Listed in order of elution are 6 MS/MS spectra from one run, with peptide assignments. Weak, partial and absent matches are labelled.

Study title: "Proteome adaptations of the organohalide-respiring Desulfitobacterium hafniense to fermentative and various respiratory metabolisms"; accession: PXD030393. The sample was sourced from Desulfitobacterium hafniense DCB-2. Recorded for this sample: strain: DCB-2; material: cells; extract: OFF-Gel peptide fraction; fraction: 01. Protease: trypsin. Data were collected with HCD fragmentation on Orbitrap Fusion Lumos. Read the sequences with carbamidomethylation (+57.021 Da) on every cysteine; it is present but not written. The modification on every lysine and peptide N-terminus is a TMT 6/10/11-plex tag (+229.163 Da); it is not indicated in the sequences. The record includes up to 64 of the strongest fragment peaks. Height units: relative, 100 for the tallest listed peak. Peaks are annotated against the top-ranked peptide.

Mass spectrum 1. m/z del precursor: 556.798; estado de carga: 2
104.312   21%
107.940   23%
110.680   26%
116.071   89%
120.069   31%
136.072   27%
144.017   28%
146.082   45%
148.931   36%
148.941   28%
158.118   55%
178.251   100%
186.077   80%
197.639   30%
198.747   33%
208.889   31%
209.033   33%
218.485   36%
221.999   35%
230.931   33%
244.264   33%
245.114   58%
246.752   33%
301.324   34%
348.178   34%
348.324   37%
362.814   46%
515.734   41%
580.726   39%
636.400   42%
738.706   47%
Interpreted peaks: no ion series assigned
Putative IDs: none found

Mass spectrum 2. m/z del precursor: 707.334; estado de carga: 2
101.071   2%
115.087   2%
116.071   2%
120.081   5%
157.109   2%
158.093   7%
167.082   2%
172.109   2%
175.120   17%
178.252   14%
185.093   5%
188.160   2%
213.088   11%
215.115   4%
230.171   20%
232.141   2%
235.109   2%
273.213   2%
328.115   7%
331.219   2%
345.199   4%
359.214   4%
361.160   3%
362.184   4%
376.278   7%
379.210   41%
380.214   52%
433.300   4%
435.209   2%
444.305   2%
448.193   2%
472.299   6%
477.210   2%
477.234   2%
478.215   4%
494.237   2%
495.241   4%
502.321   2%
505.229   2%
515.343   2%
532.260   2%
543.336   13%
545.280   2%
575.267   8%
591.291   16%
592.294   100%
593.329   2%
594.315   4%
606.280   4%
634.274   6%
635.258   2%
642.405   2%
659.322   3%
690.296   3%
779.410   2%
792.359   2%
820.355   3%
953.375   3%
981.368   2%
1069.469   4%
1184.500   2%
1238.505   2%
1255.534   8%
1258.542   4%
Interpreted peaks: no ion series assigned
Putative IDs: unidentified

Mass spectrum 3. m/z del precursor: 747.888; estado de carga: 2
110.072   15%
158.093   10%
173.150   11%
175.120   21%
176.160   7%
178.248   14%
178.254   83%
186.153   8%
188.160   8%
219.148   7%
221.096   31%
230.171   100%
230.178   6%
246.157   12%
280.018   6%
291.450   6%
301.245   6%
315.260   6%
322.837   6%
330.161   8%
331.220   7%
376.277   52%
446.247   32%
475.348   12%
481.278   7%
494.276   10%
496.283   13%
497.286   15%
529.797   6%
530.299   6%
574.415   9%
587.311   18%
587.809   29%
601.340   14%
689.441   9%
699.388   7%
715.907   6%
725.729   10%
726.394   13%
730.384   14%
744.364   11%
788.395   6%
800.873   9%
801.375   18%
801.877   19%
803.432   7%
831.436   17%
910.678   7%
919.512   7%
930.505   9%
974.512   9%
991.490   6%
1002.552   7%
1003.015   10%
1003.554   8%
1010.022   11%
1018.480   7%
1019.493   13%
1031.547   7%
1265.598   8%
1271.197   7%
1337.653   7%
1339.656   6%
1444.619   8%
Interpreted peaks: no ion series assigned
Putative IDs: not identified

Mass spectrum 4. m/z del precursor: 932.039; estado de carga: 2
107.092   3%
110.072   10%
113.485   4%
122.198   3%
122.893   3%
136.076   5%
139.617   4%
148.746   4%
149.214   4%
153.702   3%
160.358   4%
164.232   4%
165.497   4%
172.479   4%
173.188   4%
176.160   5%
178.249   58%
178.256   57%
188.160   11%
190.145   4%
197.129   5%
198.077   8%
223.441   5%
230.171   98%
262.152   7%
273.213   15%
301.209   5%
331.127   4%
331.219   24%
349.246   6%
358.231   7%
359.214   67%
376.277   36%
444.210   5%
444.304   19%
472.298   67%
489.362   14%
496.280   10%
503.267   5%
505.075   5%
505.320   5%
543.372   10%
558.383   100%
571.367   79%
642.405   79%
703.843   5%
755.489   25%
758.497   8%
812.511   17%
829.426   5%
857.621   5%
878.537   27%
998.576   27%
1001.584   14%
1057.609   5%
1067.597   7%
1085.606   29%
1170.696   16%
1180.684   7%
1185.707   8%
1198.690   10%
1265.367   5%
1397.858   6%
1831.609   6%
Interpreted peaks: no ion series assigned
Putative IDs: unidentified

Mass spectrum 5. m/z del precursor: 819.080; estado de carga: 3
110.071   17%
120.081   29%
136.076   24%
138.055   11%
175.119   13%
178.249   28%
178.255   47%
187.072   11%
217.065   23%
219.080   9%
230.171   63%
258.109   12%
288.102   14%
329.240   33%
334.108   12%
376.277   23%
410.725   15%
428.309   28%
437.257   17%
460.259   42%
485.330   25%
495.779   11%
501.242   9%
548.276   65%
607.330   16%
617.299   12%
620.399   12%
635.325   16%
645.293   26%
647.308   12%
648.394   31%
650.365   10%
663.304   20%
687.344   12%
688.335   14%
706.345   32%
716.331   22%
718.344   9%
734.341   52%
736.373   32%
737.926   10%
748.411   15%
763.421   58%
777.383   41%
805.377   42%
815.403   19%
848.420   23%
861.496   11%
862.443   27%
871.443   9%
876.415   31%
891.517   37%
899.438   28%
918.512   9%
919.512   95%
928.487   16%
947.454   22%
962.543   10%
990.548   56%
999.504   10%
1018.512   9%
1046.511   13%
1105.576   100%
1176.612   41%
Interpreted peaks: 110.07 -> H immonium | 120.08 -> F immonium | 175.12 -> y1 | 230.17 -> tag ion | 607.33 -> a3 | 635.33 -> b3 | 650.37 -> y5 | 748.41 -> b4 | 861.50 -> b5 | 862.44 -> y7 | 962.54 -> b6 | 999.50 -> y8
Putative IDs:
1. EFELLTFM[Oxidation]AEHPDQVFTR, probability 0.85
2. another sequence or form, probability 0.15

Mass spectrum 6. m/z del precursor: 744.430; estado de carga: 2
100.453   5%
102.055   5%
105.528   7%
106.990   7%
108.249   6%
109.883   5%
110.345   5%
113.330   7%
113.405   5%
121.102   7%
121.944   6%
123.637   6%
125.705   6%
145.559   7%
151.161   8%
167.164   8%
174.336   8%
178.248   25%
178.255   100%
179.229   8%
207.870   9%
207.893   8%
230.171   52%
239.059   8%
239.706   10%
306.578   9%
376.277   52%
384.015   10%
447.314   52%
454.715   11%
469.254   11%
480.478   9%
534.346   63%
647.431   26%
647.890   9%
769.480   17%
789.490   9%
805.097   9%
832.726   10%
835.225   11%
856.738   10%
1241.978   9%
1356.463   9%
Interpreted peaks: no ion series assigned
Putative IDs: unassigned